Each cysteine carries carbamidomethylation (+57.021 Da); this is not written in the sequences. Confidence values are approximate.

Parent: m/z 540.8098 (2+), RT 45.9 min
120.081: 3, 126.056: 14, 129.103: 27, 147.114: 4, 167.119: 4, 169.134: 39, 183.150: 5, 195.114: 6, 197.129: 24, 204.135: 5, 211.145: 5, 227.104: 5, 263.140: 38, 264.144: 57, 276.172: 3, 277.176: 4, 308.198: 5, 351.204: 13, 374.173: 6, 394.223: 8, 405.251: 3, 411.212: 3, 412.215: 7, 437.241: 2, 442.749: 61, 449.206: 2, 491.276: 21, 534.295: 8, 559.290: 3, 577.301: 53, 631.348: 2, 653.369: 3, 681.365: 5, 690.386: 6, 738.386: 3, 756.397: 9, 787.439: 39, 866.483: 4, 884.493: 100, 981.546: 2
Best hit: VPPPLPQ(+0.98)FGK
Confidence in the match: 0.99
Modifications: deamidation on Q7 | Calculated monoisotopic mass: 1079.6015 Da | Backbone bonds with an ion: 8 of 9 | Measured neutral mass: 1079.605 Da
Fragment ions: 120.081: F immonium, 129.103: y1-H2O, 147.114: y1, 167.119: internal PP-CO, 169.134: a2, 183.150: internal PL-CO, 195.114: internal PP, 197.129: b2, 204.135: y2, 211.145: internal PL, 227.104: internal PQ(+0.98), 276.172: b3-H2O, 308.198: internal PPL, 351.204: y3, 374.173: internal PQ(+0.98)F, 394.223: y7++, 405.251: internal PPPL, 437.241: internal PLPQ(+0.98), 442.749: y8++, 491.276: y9++, 534.295: internal PPLPQ(+0.98), 577.301: y5, 631.348: internal PPPLPQ(+0.98), 681.365: internal PPLPQ(+0.98)F, 690.386: y6, 787.439: y7, 884.493: y8, 981.546: y9

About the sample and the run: The sample was prepared from Homo sapiens. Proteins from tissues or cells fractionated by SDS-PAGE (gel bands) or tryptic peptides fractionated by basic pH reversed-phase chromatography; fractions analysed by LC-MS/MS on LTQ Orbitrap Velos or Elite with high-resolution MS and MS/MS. Experimental condition: clinical group: histologically normal; time: adult; material: heart; extract: basic reversed-phase peptide fractionation; method: basic reversed-phase fractionation, LTQ Orbitrap Velos; fraction: 23. Cleaved with trypsin. The experiment used HCD for fragmentation.